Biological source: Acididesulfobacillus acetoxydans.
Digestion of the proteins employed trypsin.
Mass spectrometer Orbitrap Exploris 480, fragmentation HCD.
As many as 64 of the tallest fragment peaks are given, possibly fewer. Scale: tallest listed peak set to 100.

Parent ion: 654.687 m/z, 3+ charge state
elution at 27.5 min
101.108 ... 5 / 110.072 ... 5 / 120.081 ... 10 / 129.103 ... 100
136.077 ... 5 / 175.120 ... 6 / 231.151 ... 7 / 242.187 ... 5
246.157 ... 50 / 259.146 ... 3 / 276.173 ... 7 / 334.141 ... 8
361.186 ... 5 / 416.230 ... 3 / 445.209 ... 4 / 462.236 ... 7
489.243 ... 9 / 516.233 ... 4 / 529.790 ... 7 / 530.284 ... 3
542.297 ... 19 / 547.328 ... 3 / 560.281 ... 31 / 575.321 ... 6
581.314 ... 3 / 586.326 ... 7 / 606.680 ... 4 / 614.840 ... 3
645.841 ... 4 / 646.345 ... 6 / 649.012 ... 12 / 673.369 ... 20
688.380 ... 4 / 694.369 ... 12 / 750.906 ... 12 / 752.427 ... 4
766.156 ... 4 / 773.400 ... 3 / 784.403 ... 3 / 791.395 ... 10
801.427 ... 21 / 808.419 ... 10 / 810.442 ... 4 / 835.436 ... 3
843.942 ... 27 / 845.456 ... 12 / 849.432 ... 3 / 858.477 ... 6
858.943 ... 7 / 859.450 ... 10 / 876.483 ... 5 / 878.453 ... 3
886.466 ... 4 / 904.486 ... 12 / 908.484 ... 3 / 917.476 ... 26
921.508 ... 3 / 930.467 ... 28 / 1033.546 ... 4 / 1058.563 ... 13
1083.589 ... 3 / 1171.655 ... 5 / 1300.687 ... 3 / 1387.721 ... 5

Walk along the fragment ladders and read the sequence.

The neutral mass is 1961.039 Da for the 3+ precursor at m/z 654.687.

y-ion series, C-terminus onward, starting at 19.018 (water plus a proton):
y1 175.120: +156.102 = R
y2 246.157: +71.037 = A
y3 361.186: +115.029 = D
y4 489.243: +128.057 = Q
y5 560.281: +71.038 = A
y6 673.369: +113.088 = L/I
y7 801.427: +128.058 = Q
y8 930.467: +129.040 = E
y9 1058.563: +128.096 = K
y10 1171.655: +113.092 = L/I
y11 1300.687: +129.032 = E
y12 1387.721: +87.034 = S
Whole peptide (MH+) minus the last y ion: 574.33 = an open gap

The b series goes from the N-terminus, and its starting value is a proton (1.007):
b2 276.173: +275.166 = possibly F + K
b? 462.236: +186.063 = possibly W, or A + D, or E + G
b? 575.321: +113.085 = L/I
b? 791.395: +216.074 = possibly C + L/I, or D + T, or E + S
b? 904.486: +113.091 = L/I

Together the steps give (275.166 Da)(186.063 Da)LSELKEQLAQDAR, with each open stretch written as its mass. I and L are not distinguished.

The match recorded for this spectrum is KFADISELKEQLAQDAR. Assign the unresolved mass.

KF weighs 275.163, for the gap of 275.166.
AD weighs 186.064, for the gap of 186.063.
Its calculated mass is 1961.022 Da, and the precursor gives 1961.039.

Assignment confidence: confident
Explained peaks: 175.120 y_1, 246.157 y_2, 361.186 y_3, 489.243 y_4, 560.281 y_5, 673.369 y_6, 801.427 y_7, 930.467 y_8, 1058.563 y_9, 529.790 y_9²⁺, 1171.655 y_10, 586.326 y_10²⁺, 1300.687 y_11, 1387.721 y_12, 694.369 y_12²⁺, 750.906 y_13²⁺, 808.419 y_14²⁺, 843.942 y_15²⁺, 917.476 y_16²⁺, 276.173 b_2, 462.236 b_4, 575.321 b_5, 791.395 b_7, 904.486 b_8, 581.314 b_10²⁺, 858.943 b_15²⁺, 784.403 y_7-NH3, 835.436 y_15-NH3²⁺, 908.484 y_16-H2O²⁺, 259.146 b_2-NH3, 445.209 b_4-NH3, 886.466 b_8-H2O, 101.108 a_1, 547.328 a_5, 876.483 a_8, 649.012 precursor-NH3³⁺, 242.187 LK internal, 334.141 FAD internal, 120.081 imm F, 859.450 b_15²⁺ iso1